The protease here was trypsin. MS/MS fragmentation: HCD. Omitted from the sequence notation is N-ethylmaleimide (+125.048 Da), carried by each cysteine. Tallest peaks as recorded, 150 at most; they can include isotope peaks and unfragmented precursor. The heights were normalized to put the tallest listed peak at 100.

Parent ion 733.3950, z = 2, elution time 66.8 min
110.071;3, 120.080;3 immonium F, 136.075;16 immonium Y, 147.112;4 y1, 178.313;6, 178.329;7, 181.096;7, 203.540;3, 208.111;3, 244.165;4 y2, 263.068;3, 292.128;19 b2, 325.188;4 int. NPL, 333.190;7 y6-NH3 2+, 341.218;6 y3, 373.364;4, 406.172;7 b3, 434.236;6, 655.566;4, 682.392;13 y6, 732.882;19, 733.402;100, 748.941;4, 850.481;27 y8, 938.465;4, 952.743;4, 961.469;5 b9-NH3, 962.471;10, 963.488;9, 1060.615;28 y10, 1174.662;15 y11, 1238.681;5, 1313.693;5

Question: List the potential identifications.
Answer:
1) YQNPLPAPPFPPK, high, 99%

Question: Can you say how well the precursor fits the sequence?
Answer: Theory gives m/z 733.3955; the error is then -0.7 ppm.